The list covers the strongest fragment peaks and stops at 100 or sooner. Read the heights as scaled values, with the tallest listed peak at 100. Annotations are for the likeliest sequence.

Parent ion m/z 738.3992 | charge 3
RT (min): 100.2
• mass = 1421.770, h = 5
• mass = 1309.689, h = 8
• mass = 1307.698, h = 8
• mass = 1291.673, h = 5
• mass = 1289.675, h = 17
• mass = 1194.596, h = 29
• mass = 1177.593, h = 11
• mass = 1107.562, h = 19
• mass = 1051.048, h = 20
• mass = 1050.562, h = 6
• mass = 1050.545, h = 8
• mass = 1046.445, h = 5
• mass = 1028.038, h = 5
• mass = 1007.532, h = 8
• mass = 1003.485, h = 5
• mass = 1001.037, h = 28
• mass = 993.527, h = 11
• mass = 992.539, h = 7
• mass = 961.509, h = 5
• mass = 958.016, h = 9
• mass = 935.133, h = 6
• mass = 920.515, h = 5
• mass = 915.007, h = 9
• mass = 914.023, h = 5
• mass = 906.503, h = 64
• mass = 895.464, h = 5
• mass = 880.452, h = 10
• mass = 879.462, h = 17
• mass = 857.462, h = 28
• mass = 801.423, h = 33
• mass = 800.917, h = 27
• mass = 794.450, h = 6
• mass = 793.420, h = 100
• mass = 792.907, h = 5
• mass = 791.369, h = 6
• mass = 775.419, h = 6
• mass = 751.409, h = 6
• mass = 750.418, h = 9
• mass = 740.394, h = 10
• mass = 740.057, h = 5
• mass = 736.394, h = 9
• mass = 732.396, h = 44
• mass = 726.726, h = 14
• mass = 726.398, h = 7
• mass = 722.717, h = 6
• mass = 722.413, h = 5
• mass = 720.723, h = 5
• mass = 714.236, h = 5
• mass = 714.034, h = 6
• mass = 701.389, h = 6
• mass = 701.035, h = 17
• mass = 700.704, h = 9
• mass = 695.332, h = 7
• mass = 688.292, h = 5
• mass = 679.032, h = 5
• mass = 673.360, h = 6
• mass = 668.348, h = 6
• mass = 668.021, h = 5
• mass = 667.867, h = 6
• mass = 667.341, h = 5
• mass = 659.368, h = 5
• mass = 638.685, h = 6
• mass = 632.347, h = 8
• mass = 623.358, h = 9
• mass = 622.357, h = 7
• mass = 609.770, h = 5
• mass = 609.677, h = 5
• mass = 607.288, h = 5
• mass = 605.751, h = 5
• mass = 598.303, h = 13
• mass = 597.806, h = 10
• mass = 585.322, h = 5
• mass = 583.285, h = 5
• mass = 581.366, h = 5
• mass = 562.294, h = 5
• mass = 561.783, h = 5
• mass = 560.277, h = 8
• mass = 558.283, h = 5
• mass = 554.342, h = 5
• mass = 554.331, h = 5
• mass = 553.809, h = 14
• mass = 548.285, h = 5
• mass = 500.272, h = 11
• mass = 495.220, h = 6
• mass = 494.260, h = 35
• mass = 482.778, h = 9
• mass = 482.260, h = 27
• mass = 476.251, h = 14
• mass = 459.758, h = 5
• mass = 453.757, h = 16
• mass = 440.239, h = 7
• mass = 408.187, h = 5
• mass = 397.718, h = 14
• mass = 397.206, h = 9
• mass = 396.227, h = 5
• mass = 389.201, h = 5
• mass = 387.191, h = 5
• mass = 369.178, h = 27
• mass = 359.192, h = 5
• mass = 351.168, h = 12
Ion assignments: nothing assigned
Candidates, best first: no peptide assigned

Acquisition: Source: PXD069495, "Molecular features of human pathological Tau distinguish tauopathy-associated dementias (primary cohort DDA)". Sample species: Homo sapiens. Experimental condition: material: cerebral cortex; clinical group: chronic traumatic encephalopathy; extract: sarkosyl-insoluble fraction. Proteins were cut into peptides with trypsin. Spectra were acquired on timsTOF Pro.